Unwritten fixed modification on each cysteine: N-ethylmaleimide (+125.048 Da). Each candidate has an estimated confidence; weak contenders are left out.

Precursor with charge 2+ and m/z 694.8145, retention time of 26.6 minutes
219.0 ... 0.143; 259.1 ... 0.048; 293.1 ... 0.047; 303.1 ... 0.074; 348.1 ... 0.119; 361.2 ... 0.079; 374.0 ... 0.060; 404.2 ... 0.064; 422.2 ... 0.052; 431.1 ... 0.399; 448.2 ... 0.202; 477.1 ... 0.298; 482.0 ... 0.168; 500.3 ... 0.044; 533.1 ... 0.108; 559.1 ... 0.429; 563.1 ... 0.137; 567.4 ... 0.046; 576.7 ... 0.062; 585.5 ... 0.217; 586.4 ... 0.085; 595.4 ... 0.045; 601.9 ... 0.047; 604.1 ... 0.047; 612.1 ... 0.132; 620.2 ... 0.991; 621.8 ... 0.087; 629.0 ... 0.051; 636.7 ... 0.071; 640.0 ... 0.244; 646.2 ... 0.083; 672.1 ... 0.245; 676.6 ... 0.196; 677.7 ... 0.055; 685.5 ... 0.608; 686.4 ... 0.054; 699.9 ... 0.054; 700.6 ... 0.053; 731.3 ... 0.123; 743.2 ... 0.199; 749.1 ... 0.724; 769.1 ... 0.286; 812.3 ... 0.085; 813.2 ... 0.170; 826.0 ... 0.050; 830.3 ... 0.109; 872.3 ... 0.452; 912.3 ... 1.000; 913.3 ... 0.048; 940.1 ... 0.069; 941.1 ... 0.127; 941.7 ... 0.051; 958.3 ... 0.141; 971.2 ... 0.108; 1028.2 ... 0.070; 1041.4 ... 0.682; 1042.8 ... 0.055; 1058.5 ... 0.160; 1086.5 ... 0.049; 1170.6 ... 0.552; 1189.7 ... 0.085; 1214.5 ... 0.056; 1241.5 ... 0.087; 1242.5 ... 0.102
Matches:
- FAEEYEGDSTIK (0.99)
Molecular formula: C61H89N13O24
Mass error: +0.1 ppm
Share of listed intensity explained: 64%
Bond coverage: 10 of 11
Precursor neutral mass: 1387.614 Da
Ion assignments:
y8: 912.3
y6: 620.2
y7: 749.1
y9: 1041.4
prec-H2O(2+): 685.5
y10: 1170.6
y4-NH3: 431.1
b4: 477.1
b6: 769.1
b5: 640.0
y10(2+): 585.5
y4: 448.2
b2: 219.0
y5: 563.1
a5: 612.1
b8: 941.1
y7-H2O: 731.3
b3: 348.1
b11: 1242.5
y11: 1241.5
y3: 361.2
b9: 1028.2
b7: 826.0

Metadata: Protease used: trypsin. Data were collected with CID fragmentation on Orbitrap Fusion Lumos. Fragments were measured at unit resolution, so match them within 0.5 m/z.